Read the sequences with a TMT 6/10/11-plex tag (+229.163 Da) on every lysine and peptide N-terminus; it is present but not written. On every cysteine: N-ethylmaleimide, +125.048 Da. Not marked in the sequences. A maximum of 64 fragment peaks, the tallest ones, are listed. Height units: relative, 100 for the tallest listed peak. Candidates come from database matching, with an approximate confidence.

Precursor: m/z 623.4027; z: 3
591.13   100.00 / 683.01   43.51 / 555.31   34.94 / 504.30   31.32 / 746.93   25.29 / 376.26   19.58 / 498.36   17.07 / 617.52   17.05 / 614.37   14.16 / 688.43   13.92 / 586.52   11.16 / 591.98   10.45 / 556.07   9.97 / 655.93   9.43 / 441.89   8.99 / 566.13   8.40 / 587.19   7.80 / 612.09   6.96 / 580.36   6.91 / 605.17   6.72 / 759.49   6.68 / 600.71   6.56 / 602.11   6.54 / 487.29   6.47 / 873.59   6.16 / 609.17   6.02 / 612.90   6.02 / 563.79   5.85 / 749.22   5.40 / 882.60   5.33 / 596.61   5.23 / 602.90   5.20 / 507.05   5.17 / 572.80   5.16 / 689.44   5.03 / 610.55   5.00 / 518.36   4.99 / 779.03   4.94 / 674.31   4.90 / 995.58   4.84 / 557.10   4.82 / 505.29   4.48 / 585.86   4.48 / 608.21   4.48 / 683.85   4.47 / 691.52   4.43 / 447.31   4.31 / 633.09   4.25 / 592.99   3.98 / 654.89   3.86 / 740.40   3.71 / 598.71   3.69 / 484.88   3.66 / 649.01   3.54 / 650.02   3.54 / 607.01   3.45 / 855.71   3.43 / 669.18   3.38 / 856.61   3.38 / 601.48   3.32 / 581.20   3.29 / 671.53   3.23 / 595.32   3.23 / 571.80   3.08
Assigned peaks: 376.26 [y1+]; 441.89 [b7++]; 487.29 [y2-NH3+]; 498.36 [b8++]; 504.30 [y2+]; 505.29 [y2+ isotope]; 555.31 [b9++]; 591.13 [b10++]; 614.37 [y10++]; 683.01 [b12++]; 688.43 [y4+]; 689.44 [y4+ isotope]; 740.40 [b5+]; 746.93 [b13++]; 759.49 [y5+]; 873.59 [y6+]; 882.60 [b7+]; 995.58 [b8+]
Suggested sequence: RLAAVAAINAAIQK
Match confidence: 0.99
Modifications: only the fixed ones
Theoretical neutral mass: 1867.1773 Da
Explained intensity: 58%
Bonds covered: 8 of 13
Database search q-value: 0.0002
From protein: Ras GTPase-activating-like protein IQGAP1 (Iqgap1, Q9JKF1)
Position in protein: 388-401
Organism: Mus musculus
Precursor neutral mass: 1867.186 Da
Order not fixed by the main ion series: R1-A4, A11-I12

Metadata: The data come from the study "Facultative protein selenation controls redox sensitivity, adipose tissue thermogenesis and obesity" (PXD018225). Taxonomy: Mus musculus. Digestion: trypsin. Tandem mass spectra were obtained on LTQ Orbitrap Velos by means of CID fragmentation. The fragment scans are low resolution (about ±0.5 m/z).